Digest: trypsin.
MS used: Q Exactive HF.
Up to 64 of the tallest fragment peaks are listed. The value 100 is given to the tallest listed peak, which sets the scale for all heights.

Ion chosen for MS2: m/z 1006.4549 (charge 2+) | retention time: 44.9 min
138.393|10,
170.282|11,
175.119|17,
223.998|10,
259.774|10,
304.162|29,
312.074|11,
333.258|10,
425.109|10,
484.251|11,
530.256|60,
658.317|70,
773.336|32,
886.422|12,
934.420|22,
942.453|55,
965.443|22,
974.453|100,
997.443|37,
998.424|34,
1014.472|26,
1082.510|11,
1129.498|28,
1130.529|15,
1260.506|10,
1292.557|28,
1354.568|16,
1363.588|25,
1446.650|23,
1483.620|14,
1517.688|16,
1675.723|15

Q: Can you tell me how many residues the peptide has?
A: Length: 19 residues.

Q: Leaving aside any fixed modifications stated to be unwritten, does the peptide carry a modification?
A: Yep: oxidation on M7.

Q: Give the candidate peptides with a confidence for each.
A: SGKGTAM[+15.9949]AYDQIDGAPEER
Assignment confidence: confident

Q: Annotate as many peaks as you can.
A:
p-CH4SO++: 974.453
y6: 658.317
y4: 530.256
p-H2O++: 997.443
b10: 998.424
y7: 773.336
y2: 304.162
y10: 1129.498
y11: 1292.557
y9: 1014.472
y12: 1363.588
y17++: 934.420
y1: 175.119
b13: 1354.568
y8: 886.422
b6-H2O: 484.251

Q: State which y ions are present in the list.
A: y1, y2, y4, y6, y7, y8, y9, y10, y11, y12 and y17.

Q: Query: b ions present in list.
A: b10 and b13.